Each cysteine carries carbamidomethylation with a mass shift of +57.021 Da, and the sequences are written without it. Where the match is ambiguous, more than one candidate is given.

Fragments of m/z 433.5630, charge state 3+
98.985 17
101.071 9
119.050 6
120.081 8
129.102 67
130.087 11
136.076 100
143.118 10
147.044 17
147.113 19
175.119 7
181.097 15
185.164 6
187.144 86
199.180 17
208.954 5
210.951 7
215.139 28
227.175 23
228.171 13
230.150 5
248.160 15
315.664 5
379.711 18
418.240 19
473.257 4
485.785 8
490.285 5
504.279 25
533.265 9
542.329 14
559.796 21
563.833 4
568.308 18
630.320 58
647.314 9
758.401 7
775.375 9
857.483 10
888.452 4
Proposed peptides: {"YQVRFDEITK": 0.99}
Modifications: none
Calculated mass: 1297.6667 Da
Mass error: +0.4 ppm
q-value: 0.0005
Ion assignments:
136.08	imm Y
129.10	y1-H2O
504.28	y8++
559.80	y9-NH3++
147.11	y1
568.31	y9++
248.16	y2
130.09	y1-NH3
101.07	imm Q
120.08	imm F
490.29	y4
230.15	y2-H2O
473.26	y4-NH3
Likely interfering peptide: TLILVKPDGVSR (3+, m/z 433.27): y1 175.12, b2 215.14, y4 418.24, y5 533.27, y6 630.32, y8 857.48

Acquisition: Organism(s): Frankia alni. Conditions of this sample: strain: ACN14a. Proteolytic enzyme: trypsin. Recorded on Q Exactive HF.